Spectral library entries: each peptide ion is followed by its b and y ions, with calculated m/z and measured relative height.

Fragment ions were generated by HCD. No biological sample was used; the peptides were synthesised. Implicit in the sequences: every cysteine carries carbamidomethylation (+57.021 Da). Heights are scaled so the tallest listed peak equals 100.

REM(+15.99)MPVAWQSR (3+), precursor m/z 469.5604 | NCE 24
564.23|100% <b4>
647.33|95% <y5>
576.29|49% <y4>
433.19|33% <b3>
390.21|27% <y3>
760.35|24% <b6>
331.14|15% <b5^2>
831.39|15% <b7>
843.45|12% <y7>
746.39|11% <y6>
422.23|10% <y7^2>
262.15|8% <y2>
288.65|7% <y4^2>
217.10|6% <b3^2>
282.62|6% <b4^2>
324.17|5% <y5^2>
380.68|4% <b6^2>
175.12|2% <y1>
416.20|2% <b7^2>

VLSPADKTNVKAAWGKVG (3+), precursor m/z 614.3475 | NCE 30
814.94|100% <y16^2>
213.16|74% <b2>
771.43|68% <y15^2>
300.19|26% <b3>
175.11|17% <y2>
688.38|17% <y7>
515.30|14% <y10^2>
833.97|13% <b16^2>
722.90|12% <y14^2>
871.48|12% <y17^2>
360.22|10% <y4>
617.34|10% <y6>
546.30|9% <y5>
687.38|9% <y13^2>
629.87|8% <y12^2>
816.47|8% <y8>
1130.63|6% <y11>
303.20|5% <y3>
577.33|4% <b11^2>
408.74|3% <y8^2>
612.85|3% <b12^2>
769.92|3% <b15^2>
565.82|2% <y11^2>

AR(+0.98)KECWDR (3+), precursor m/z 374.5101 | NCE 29
447.20|100% <y6^2>
765.30|93% <y5>
636.26|52% <y4>
175.12|41% <y1>
290.15|37% <y2>
476.23|36% <y3>
893.39|10% <y6>
318.63|3% <y4^2>

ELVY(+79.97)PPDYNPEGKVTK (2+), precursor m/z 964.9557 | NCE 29
672.84|100% <y12^2>
1344.68|81% <y12>
794.36|28% <y13^2>
243.13|25% <b2>
585.23|23% <b4>
758.44|20% <y7>
342.20|19% <b3>
1247.63|15% <y11>
1035.55|9% <y9>
843.89|7% <y14^2>
872.48|7% <y8>
248.16|6% <y2>
347.23|5% <y3>
532.35|5% <y5>
1587.71|5% <y13>
624.32|4% <y11^2>
1150.57|4% <y10>
682.28|2% <b5>
1057.43|2% <b8>
1171.47|2% <b9>
147.11|1% <y1>
475.32|1% <y4>
900.43|1% <y15^2>

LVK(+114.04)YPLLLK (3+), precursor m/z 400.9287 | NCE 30
583.42|100% <y5>
147.11|73% <y1>
373.28|67% <y3>
260.20|58% <y2>
213.16|41% <b2>
486.36|40% <y4>
292.21|39% <y5^2>
746.48|31% <y6>
455.30|30% <b3>
618.36|23% <b4>
544.35|22% <y8^2>
228.15|12% <b3^2>
828.50|10% <b6>
494.81|9% <y7^2>

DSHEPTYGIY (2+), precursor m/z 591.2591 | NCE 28
887.35|100% <b8>
182.08|62% <y1>
1000.44|37% <b9>
469.17|33% <b4>
295.17|11% <y2>
830.33|10% <b7>
444.18|8% <b8^2>
667.27|6% <b6>
340.13|3% <b3>
352.19|2% <y3>
500.72|2% <b9^2>
515.25|2% <y4>
566.22|2% <b5>
415.67|1% <b7^2>

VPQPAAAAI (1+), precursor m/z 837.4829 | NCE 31
513.30|100% <y6>
635.35|35% <b7>
564.31|31% <b6>
325.19|27% <b3>
706.39|25% <b8>
738.41|20% <y8>
493.28|19% <b5>
197.13|12% <b2>
641.36|6% <y7>
345.21|5% <y4>
203.14|4% <y2>
416.25|1% <y5>

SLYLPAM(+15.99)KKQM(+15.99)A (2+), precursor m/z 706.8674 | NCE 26
936.46|100% <y8>
364.19|82% <b3>
468.74|35% <y8^2>
525.28|24% <y9^2>
606.81|18% <y10^2>
201.12|13% <b2>
477.27|12% <b4>
1049.55|10% <y9>
839.41|4% <y7>
1048.59|4% <b9>
1212.61|4% <y10>
237.09|3% <y2>
621.34|3% <y5>
768.37|3% <y6>
365.15|2% <y3>
588.83|2% <b10^2>
662.34|2% <b11^2>
663.35|2% <y11^2>
1176.64|2% <b10>
574.32|1% <b5>

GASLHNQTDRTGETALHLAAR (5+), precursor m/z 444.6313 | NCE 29
430.28|100% <y4>
284.17|68% <y5^2>
630.99|64% <y17^3>
317.19|55% <y3>
585.30|48% <y16^3>
567.34|38% <y5>
129.07|36% <b2>
175.12|21% <y1>
504.60|19% <y14^3>
340.71|13% <y6^2>
547.29|13% <y15^3>
432.58|12% <y12^3>
470.92|11% <y13^3>
426.76|10% <y8^2>
246.16|7% <y2>
580.28|6% <b6>
756.40|6% <y14^2>
877.45|6% <y16^2>
376.23|5% <y7^2>
680.42|5% <y6>
570.31|4% <y11^2>
820.43|4% <y15^2>
216.10|3% <b3>
684.32|3% <b13^2>
634.99|2% <b18^3>
648.36|2% <y12^2>
705.88|2% <y13^2>
751.46|2% <y7>
215.64|1% <y4^2>
852.51|1% <y8>

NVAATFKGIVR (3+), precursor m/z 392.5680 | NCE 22
481.79|100% <y9^2>
446.27|15% <y8^2>
410.76|10% <y7^2>
531.33|10% <y10^2>
444.29|9% <y4>
214.12|8% <b2>
360.23|5% <y6^2>
572.39|3% <y5>
274.19|2% <y2>
719.46|2% <y6>
820.50|1% <y7>

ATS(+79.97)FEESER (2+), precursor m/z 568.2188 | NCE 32
649.28|100% <y5>
520.24|80% <y4>
796.35|48% <y6>
391.19|37% <y3>
173.09|23% <b2>
963.35|19% <y7>
175.12|14% <y1>
304.16|6% <y2>
340.09|6% <b3>
398.68|4% <y6^2>
532.70|2% <y8^2>
325.14|1% <y5^2>

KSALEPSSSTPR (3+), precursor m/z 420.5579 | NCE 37
547.28|100% <y5>
634.32|85% <y6>
529.30|66% <b5>
460.25|56% <y4>
272.17|52% <y2>
400.26|42% <b4>
175.12|32% <y1>
731.37|25% <y7>
373.22|24% <y3>
287.17|13% <b3>
216.13|7% <b2>
366.19|7% <y7^2>
357.20|2% <b7^2>
136.59|1% <y2^2>

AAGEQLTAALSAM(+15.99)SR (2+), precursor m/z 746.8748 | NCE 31
923.46|100% <y9>
751.38|63% <y7>
822.41|63% <y8>
567.26|57% <y5>
680.34|47% <y6>
1036.55|39% <y10>
329.15|30% <b4>
457.20|25% <b5>
200.10|23% <b3>
570.29|20% <b6>
480.22|19% <y4>
1164.60|15% <y11>
143.08|13% <b2>
671.34|11% <b7>
175.12|8% <y1>
262.15|8% <y2>
409.19|8% <y3>
742.37|8% <b8>
813.41|6% <b9>
1350.67|2% <y13>
582.81|1% <y11^2>
926.49|1% <b10>